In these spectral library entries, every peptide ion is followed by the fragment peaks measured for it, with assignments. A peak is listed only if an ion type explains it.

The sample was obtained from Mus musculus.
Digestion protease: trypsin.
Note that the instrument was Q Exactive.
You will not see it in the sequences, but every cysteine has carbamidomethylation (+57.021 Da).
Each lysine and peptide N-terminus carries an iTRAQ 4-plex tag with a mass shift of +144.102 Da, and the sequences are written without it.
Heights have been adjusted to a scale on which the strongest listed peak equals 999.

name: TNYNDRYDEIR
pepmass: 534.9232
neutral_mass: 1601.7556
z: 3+
peak_list:
- Mz: 112.087
  h: 115
  annotation: "imm R-NH3"
- Mz: 136.076
  h: 539
  annotation: "imm Y"
- Mz: 145.108
  h: 765
  annotation: "cleaved tag"
- Mz: 158.092
  h: 272
  annotation: "y1-NH3"
- Mz: 175.119
  h: 999
  annotation: "y1"
- Mz: 218.162
  h: 368
  annotation: "a1"
- Mz: 246.157
  h: 313
  annotation: "b1"
- Mz: 288.203
  h: 960
  annotation: "y2"
- Mz: 360.200
  h: 160
  annotation: "b2"
- Mz: 417.245
  h: 346
  annotation: "y3"
- Mz: 426.222
  h: 287
  annotation: "y6^2+"
- Mz: 495.270
  h: 112
  annotation: "a3"
- Mz: 523.265
  h: 119
  annotation: "b3"
- Mz: 532.275
  h: 176
  annotation: "y4"
- Mz: 593.767
  h: 493
  annotation: "b8^2+"
- Mz: 622.294
  h: 138
  annotation: "y9^2+"
- Mz: 658.288
  h: 230
  annotation: "b9^2+"
- Mz: 679.310
  h: 200
  annotation: "y10^2+"
- Mz: 695.337
  h: 335
  annotation: "y5"
- Mz: 752.335
  h: 142
  annotation: "b5"
Chance of being right: 99%

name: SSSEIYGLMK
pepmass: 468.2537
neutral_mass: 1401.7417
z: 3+
peak_list:
- Mz: 104.053
  h: 25
  annotation: "imm M"
- Mz: 136.076
  h: 767
  annotation: "imm Y"
- Mz: 145.108
  h: 87
  annotation: "cleaved tag"
- Mz: 204.146
  h: 21
  annotation: "a1"
- Mz: 221.092
  h: 42
  annotation: "internal-YG"
- Mz: 232.141
  h: 73
  annotation: "b1"
- Mz: 291.215
  h: 559
  annotation: "y1"
- Mz: 319.174
  h: 43
  annotation: "b2"
- Mz: 388.195
  h: 100
  annotation: "b3-H2O"
- Mz: 406.206
  h: 116
  annotation: "b3"
- Mz: 422.256
  h: 648
  annotation: "y2"
- Mz: 507.254
  h: 150
  annotation: "a4"
- Mz: 517.238
  h: 185
  annotation: "b4-H2O"
- Mz: 535.248
  h: 999
  annotation: "b4"
- Mz: 535.340
  h: 118
  annotation: "y3"
- Mz: 592.362
  h: 377
  annotation: "y4"
- Mz: 620.337
  h: 69
  annotation: "a5"
- Mz: 630.322
  h: 35
  annotation: "b5-H2O"
- Mz: 648.333
  h: 343
  annotation: "b5"
- Mz: 755.425
  h: 79
  annotation: "y5"
- Mz: 811.398
  h: 23
  annotation: "b6"
- Mz: 868.419
  h: 63
  annotation: "b7"
Chance of being right: 99%

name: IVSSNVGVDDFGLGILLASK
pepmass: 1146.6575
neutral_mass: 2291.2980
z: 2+
peak_list:
- Mz: 120.081
  h: 94
  annotation: "imm F"
- Mz: 145.108
  h: 684
  annotation: "cleaved tag"
- Mz: 227.176
  h: 97
  annotation: "internal-IL"
- Mz: 230.198
  h: 374
  annotation: "a1"
- Mz: 258.193
  h: 866
  annotation: "b1"
- Mz: 284.196
  h: 94
  annotation: "internal-LGI"
- Mz: 291.214
  h: 575
  annotation: "y1"
- Mz: 320.124
  h: 64
  annotation: "internal-DFG"
- Mz: 341.218
  h: 61
  annotation: "internal-GLGI"
- Mz: 357.261
  h: 999
  annotation: "b2"
- Mz: 360.237
  h: 49
  annotation: "y2-H2O"
- Mz: 378.247
  h: 951
  annotation: "y2"
- Mz: 388.184
  h: 86
  annotation: "internal-VSSN"
- Mz: 416.300
  h: 62
  annotation: "a3"
- Mz: 426.282
  h: 325
  annotation: "b3-H2O"
- Mz: 444.293
  h: 384
  annotation: "b3"
- Mz: 449.283
  h: 891
  annotation: "y3"
- Mz: 503.330
  h: 69
  annotation: "a4"
- Mz: 513.316
  h: 451
  annotation: "b4-H2O"
- Mz: 531.327
  h: 232
  annotation: "b4"
- Mz: 562.368
  h: 597
  annotation: "y4"
- Mz: 617.372
  h: 148
  annotation: "a5"
- Mz: 627.356
  h: 473
  annotation: "b5-H2O"
- Mz: 645.369
  h: 748
  annotation: "b5"
- Mz: 675.452
  h: 563
  annotation: "y5"
- Mz: 716.441
  h: 96
  annotation: "a6"
- Mz: 744.435
  h: 413
  annotation: "b6"
- Mz: 788.536
  h: 160
  annotation: "y6"
- Mz: 801.458
  h: 302
  annotation: "b7"
- Mz: 845.561
  h: 307
  annotation: "y7"
- Mz: 900.532
  h: 123
  annotation: "b8"
- Mz: 958.639
  h: 76
  annotation: "y8"
- Mz: 1015.552
  h: 103
  annotation: "b9"
- Mz: 1015.664
  h: 181
  annotation: "y9"
- Mz: 1130.582
  h: 132
  annotation: "b10"
- Mz: 1162.730
  h: 120
  annotation: "y10"
Chance of being right: 99%